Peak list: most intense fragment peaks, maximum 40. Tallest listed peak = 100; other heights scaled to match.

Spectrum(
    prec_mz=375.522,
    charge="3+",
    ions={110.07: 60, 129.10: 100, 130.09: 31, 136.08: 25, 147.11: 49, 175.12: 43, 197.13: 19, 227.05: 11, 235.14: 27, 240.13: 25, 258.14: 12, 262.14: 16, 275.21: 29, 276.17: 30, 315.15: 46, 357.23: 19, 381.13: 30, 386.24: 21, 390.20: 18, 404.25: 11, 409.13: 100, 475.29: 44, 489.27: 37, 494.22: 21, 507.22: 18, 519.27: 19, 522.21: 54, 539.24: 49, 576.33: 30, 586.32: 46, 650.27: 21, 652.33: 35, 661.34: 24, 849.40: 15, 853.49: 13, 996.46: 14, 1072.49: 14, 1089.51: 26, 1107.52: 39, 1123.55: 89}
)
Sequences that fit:
- C(cam)Q(-nh3)HLQAEKK	55%
- C(cam)QHLQ(-nh3)AEKK	15%
Explained peaks for the leading candidate: 110.07 is immonium H | 129.10 is y1-H2O | 130.09 is y1-NH3 | 147.11 is y1 | 275.21 is y2 | 381.13 is a3 | 386.24 is y3-H2O | 404.25 is y3 | 409.13 is b3 | 475.29 is y4 | 494.22 is a4 | 522.21 is b4 | 586.32 is y5-NH3 | 650.27 is b5 | 853.49 is y7

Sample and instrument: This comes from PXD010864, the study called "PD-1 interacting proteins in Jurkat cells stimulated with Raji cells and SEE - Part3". Species sampled: Homo sapiens. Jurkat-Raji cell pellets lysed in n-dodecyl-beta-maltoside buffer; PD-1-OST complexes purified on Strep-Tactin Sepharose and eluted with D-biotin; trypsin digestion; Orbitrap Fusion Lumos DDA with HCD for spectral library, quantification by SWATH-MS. Sample conditions: strain: Jurkat T cells with Raji B cells; material: cell lysate; extract: Strep-Tactin affinity purification of PD-1 complexes. Enzyme used for proteolysis: trypsin. Instrument for these spectra: Orbitrap Fusion Lumos. Fragment peaks have been charge-reduced to 1+ wherever their charge could be determined.